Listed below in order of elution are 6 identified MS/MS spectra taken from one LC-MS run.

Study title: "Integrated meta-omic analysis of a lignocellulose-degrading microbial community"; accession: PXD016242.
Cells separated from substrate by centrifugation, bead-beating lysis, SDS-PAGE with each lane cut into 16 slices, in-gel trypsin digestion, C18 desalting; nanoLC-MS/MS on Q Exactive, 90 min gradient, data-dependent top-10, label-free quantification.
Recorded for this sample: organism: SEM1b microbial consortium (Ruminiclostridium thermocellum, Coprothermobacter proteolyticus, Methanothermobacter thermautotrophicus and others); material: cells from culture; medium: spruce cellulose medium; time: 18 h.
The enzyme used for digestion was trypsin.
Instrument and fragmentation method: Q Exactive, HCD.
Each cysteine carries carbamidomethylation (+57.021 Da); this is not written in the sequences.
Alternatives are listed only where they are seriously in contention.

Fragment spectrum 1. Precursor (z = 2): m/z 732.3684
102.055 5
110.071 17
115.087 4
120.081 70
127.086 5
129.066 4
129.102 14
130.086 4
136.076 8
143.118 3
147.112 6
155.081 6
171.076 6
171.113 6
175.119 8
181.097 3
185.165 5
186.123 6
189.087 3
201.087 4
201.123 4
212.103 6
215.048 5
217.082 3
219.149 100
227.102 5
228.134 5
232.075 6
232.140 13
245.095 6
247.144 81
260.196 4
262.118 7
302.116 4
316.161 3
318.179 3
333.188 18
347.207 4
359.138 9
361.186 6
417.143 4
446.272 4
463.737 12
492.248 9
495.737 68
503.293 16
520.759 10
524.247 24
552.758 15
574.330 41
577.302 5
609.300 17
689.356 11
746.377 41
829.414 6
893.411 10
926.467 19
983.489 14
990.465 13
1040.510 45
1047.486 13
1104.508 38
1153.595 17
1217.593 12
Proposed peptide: FVIGGPM[Oxidation]GDAGLTGR [0.99]
Modifications: oxidation on M7
Monoisotopic mass: 1462.7238 Da
From protein: S-adenosylmethionine synthase (metK, A0A1H2QWW9)
Observed mass: 1462.722 Da
Residues whose order the peaks leave open: F1-V2
Fragment matches: 120.081 Imm-F; 127.086 GP-CO internal; 129.066 AG internal; 143.118 IG-CO internal; 155.081 GP internal; 171.113 IG internal; 175.119 y1+; 212.103 GGP internal; 219.149 a2+; 228.134 IGG internal; 232.140 y2+; 245.095 PM[Oxidation] internal; 247.144 b2+; 302.116 GPM[Oxidation] internal; 316.161 y3-NH3+; 333.188 y3+; 359.138 GGPM[Oxidation] internal; 417.143 PM[Oxidation]GD internal; 446.272 y4+; 463.737 y10-CH4SO++; 492.248 y11-CH4SO++; 495.737 y10++; 503.293 y5+; 520.759 y12-CH4SO++; 524.247 y11++; 552.758 y12++; 574.330 y6+; 577.302 y13-CH4SO++; 609.300 y13++; 689.356 y7+; 746.377 y8+; 829.414 y9-CH4SO+; 893.411 y9+; 926.467 y10-CH4SO+; 983.489 y11-CH4SO+; 990.465 y10+; 1040.510 y12-CH4SO+; 1047.486 y11+; 1104.508 y12+; 1153.595 y13-CH4SO+; 1217.593 y13+

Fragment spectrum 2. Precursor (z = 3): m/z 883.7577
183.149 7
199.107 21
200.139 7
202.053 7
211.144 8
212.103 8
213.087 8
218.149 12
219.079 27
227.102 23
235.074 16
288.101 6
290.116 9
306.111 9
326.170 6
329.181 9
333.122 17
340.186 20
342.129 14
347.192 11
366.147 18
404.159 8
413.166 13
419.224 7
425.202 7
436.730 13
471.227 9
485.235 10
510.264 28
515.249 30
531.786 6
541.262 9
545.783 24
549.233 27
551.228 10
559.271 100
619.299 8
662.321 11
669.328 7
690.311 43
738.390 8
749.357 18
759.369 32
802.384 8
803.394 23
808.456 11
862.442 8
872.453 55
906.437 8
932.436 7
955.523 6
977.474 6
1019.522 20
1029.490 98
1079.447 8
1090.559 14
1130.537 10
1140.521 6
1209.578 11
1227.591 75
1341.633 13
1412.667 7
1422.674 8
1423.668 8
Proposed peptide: SM[Oxidation]AKDPIIFAM[Oxidation]ANPTPEIMPDEAK [0.99]
Modifications: oxidation on M2 and oxidation on M11
Monoisotopic mass: 2648.2536 Da
From protein: Malic protein NAD-binding protein (Cthe_0344, A3DCA3)
Observed mass: 2648.251 Da
Residues whose order the peaks leave open: S1-M2, K4-D5, P6-I7, P20-D21, A23-K24
Fragment matches: 183.149 PI-CO internal; 199.107 PT internal; 200.139 y2-H2O+; 211.144 PI internal; 212.103 NP internal; 213.087 DP internal; 218.149 y2+; 219.079 M[Oxidation]A internal; 227.102 PE internal; 235.074 b2+; 288.101 b3-H2O+; 290.116 AM[Oxidation]A internal; 306.111 b3+; 326.170 DPI internal; 329.181 y3-H2O+; 333.122 M[Oxidation]AN internal; 340.186 PEI internal; 342.129 PDE internal; 347.192 y3+; 366.147 FAM[Oxidation] internal; 404.159 AM[Oxidation]AN internal; 413.166 PDEA internal; 425.202 PTPE internal; 436.730 b8++; 471.227 PEIM internal; 485.235 b5-CH4SO+; 510.264 b9++; 515.249 y9++; 541.262 y5-H2O+; 545.783 b10++; 549.233 b5+; 559.271 y5+; 619.299 b11++; 662.321 y12-H2O++; 669.328 PTPEIM internal; 690.311 y6+; 759.369 b7+; 802.384 b15-NH3++; 803.394 y7+; 808.456 b8-CH4SO+; 872.453 b8+; 932.436 y8+; 955.523 b9-CH4SO+; 1019.522 b9+; 1029.490 y9+; 1090.559 b10+; 1130.537 y10+; 1209.578 y11-H2O+; 1227.591 y11+; 1341.633 y12+; 1412.667 y13+; 1422.674 b13+; 1423.668 b13+ isotope

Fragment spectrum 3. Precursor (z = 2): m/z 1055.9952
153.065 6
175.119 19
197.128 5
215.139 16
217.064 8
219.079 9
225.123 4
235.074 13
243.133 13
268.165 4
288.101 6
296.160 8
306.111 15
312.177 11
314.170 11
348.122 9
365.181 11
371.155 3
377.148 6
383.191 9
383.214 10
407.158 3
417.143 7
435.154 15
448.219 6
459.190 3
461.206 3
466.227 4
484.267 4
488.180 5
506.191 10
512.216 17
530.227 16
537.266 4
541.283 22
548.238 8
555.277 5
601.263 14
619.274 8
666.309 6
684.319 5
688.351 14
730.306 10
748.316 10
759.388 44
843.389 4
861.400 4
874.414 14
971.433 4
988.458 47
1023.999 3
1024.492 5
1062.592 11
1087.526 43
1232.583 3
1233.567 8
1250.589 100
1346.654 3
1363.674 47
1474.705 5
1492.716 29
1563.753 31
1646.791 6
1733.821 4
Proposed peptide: ELASM[Oxidation]AEIYVNDAFGTAHR [0.99]
Modifications: oxidation on M5
Monoisotopic mass: 2109.9790 Da
From protein: Phosphoglycerate kinase (pgk, A3DBQ0)
Observed mass: 2109.976 Da
Residues whose order the peaks leave open: E1-L2, S4-M5
Fragment matches: 175.119 y1+; 215.139 a2+; 217.064 SM[Oxidation]-H2O internal; 219.079 M[Oxidation]A internal; 225.123 b2-H2O+; 235.074 SM[Oxidation] internal; 243.133 b2+; 288.101 ASM[Oxidation]-H2O internal; 296.160 b3-H2O+; 306.111 ASM[Oxidation] internal; 312.177 y2+; 314.170 b3+; 348.122 M[Oxidation]AE internal; 377.148 ASM[Oxidation]A internal; 383.191 b4-H2O+; 383.214 y3+; 435.154 SM[Oxidation]AE internal; 461.206 M[Oxidation]AEI internal; 484.267 y4+; 530.227 b5-H2O+; 541.283 y5+; 548.238 b5+; 555.277 b6-CH4SO+; 601.263 b6-H2O+; 619.274 b6+; 684.319 b7-CH4SO+; 688.351 y6+; 730.306 b7-H2O+; 748.316 b7+; 759.388 y7+; 843.389 b8-H2O+; 861.400 b8+; 874.414 y8+; 971.433 y9-NH3+; 988.458 y9+; 1023.999 precursor-CH4SO++; 1024.492 precursor-CH4SO++ isotope; 1087.526 y10+; 1232.583 y11-H2O+; 1233.567 y11-NH3+; 1250.589 y11+; 1346.654 y12-NH3+; 1363.674 y12+; 1474.705 y13-H2O+; 1492.716 y13+; 1563.753 y14+; 1646.791 y15-CH4SO+; 1733.821 y16-CH4SO+

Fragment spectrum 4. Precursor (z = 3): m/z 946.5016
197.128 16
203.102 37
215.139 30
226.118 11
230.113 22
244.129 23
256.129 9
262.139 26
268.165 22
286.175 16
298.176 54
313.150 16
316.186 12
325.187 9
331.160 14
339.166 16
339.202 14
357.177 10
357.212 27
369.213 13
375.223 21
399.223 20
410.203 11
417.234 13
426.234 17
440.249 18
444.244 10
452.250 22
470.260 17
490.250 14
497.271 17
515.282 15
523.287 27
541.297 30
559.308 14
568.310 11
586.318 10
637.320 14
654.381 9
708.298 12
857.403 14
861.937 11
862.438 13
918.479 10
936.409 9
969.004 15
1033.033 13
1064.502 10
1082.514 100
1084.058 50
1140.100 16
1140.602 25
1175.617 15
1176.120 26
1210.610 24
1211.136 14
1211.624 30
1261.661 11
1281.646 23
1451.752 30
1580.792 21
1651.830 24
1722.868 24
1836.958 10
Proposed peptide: TTLTAAITQTLAAEGLAKPQGYFDIDK [0.99]
Modifications: none
Monoisotopic mass: 2836.4858 Da
From protein: Elongation factor Tu (tuf, B5Y989)
Observed mass: 2836.483 Da
Residues whose order the peaks leave open: I7-T8, G15-L16, P19-Q20, G21-Y22, D26-K27
Fragment matches: 197.128 TL-H2O internal; 203.102 b2+; 215.139 TL internal; 226.118 PQ internal; 230.113 TQ internal; 244.129 y2-H2O+; 262.139 y2+; 268.165 LTA-H2O internal; 286.175 LTA internal; 298.176 b3-H2O+; 313.150 TQT-H2O internal; 316.186 b3+; 331.160 TQT internal; 357.212 y3-H2O+; 375.223 y3+; 399.223 b4-H2O+; 417.234 b4+; 444.244 ITQT internal; 470.260 b5-H2O+; 490.250 y4+; 541.297 b6-H2O+; 559.308 b6+; 637.320 y5+; 654.381 b7-H2O+; 708.298 PQGYFD internal; 857.403 y7+; 861.937 y16++; 862.438 y16++ isotope; 918.479 y17++; 969.004 y18++; 1033.033 y19++; 1064.502 y9-H2O+; 1082.514 y9+; 1140.100 y21++; 1140.602 y21++ isotope; 1175.617 y22++; 1176.120 y22++ isotope; 1210.610 y10+; 1211.136 y23++; 1261.661 y24++; 1281.646 y11+; 1451.752 y13+; 1580.792 y14+; 1651.830 y15+; 1722.868 y16+

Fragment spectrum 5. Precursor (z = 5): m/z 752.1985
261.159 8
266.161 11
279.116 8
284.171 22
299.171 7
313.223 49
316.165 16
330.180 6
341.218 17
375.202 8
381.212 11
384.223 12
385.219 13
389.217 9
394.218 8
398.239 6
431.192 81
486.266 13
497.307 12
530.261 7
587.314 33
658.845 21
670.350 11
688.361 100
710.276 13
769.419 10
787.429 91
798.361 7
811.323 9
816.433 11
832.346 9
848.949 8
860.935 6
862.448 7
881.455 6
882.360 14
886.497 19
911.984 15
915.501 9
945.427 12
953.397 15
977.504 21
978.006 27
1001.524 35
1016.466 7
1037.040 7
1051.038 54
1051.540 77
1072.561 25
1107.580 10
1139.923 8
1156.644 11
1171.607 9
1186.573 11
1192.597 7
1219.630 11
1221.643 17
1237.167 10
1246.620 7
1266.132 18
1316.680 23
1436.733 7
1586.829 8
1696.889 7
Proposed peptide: VGAIFMVDMAHIAGLVAAGVHPSPVPFADVVTTTTHK [0.90]
Modifications: none
Monoisotopic mass: 3755.9531 Da
From protein: Serine hydroxymethyltransferase (glyA, B5Y8G6)
Observed mass: 3755.956 Da
Residues whose order the peaks leave open: V1-I4, F5-A17, A18-P24, H36-K37
Fragment matches: 261.159 IF internal; 266.161 y2-H2O+; 279.116 FM internal; 284.171 y2+; 299.171 VAAG internal; 313.223 a4+; 316.165 PFA internal; 341.218 b4+; 381.212 PSPV internal; 385.219 y3+; 389.217 GAIF internal; 394.218 y7++; 431.192 PFAD internal; 486.266 y4+; 530.261 PFADV internal; 587.314 y5+; 658.845 y12++; 670.350 y6-H2O+; 688.361 y6+; 769.419 y7-H2O+; 787.429 y7+; 848.949 b17++; 886.497 y8+; 1001.524 y9+; 1072.561 y10+; 1107.580 y22-NH3++; 1171.607 b24++; 1219.630 y11+; 1316.680 y12+; 1696.889 b17+

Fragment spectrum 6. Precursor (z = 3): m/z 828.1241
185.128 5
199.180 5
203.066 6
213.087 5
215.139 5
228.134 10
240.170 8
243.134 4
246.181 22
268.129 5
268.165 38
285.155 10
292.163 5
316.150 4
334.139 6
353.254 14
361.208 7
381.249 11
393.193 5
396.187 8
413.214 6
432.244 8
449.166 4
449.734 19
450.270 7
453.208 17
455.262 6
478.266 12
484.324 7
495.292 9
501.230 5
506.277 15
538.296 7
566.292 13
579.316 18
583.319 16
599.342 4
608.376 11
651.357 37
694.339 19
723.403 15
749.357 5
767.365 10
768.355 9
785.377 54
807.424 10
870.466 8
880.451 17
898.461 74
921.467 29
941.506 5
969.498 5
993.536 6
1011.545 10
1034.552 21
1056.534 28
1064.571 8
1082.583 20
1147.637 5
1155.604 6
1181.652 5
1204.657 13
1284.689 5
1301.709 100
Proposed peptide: QGVQGISDLIAVPGLINLDFADVK [0.99]
Modifications: none
Monoisotopic mass: 2481.3479 Da
From protein: Cell division protein FtsZ (ftsZ, L7VUA2)
Observed mass: 2481.350 Da
Residues whose order the peaks leave open: Q1-V3, G5-I6, S7-D8, V23-K24
Fragment matches: 185.128 IA internal; 203.066 SD internal; 228.134 VQ internal; 246.181 y2+; 268.129 b3-NH3+; 268.165 AVP internal; 285.155 b3+; 316.150 ISD internal; 334.139 DFA internal; 361.208 y3+; 381.249 IAVP internal; 396.187 b4-NH3+; 413.214 b4+; 432.244 y4+; 449.166 DFAD internal; 453.208 b5-NH3+; 495.292 PGLIN internal; 566.292 b6-NH3+; 579.316 y5+; 583.319 b6+; 608.376 PGLINL internal; 651.357 y12++; 694.339 y6+; 767.365 b8-H2O+; 768.355 b8-NH3+; 785.377 b8+; 807.424 y7+; 870.466 a9+; 880.451 b9-H2O+; 898.461 b9+; 921.467 y8+; 993.536 b10-H2O+; 1011.545 b10+; 1034.552 y9+; 1064.571 b11-H2O+; 1082.583 b11+; 1147.637 y10+; 1181.652 b12+; 1204.657 y11+; 1284.689 y12-NH3+; 1301.709 y12+